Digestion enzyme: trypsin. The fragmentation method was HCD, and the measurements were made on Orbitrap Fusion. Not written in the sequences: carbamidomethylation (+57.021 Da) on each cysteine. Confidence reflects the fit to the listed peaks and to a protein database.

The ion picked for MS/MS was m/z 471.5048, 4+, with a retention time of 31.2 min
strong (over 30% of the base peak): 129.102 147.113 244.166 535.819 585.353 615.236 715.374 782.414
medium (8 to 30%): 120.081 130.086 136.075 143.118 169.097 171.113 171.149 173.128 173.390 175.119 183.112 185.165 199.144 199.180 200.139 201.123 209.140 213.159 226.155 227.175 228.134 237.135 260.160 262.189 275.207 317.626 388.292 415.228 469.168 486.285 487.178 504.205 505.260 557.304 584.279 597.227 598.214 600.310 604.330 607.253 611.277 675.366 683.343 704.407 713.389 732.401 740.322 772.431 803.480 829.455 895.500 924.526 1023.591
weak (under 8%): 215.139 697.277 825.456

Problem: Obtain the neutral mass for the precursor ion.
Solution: Take the m/z, subtract 1.00728, multiply what remains by 4, and you get 1881.990 Da.

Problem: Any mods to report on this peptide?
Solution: No, none to report.

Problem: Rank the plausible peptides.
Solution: QEDNQVVVTRPNDLKK 99%

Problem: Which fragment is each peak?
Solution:
mz,ion
147.113,y1
275.207,y2
388.292,y3
486.285,y8++
535.819,y9++
585.353,y10++
487.178,b4
615.236,b5
129.102,y1-H2O
130.086,y1-NH3
469.168,b4-H2O
597.227,b5-H2O
598.214,b5-NH3
697.277,b6-NH3

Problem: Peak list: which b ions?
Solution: b4 and b5.

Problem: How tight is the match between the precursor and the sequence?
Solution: Referenced to the computed m/z of 471.5050, the error is -0.4 ppm.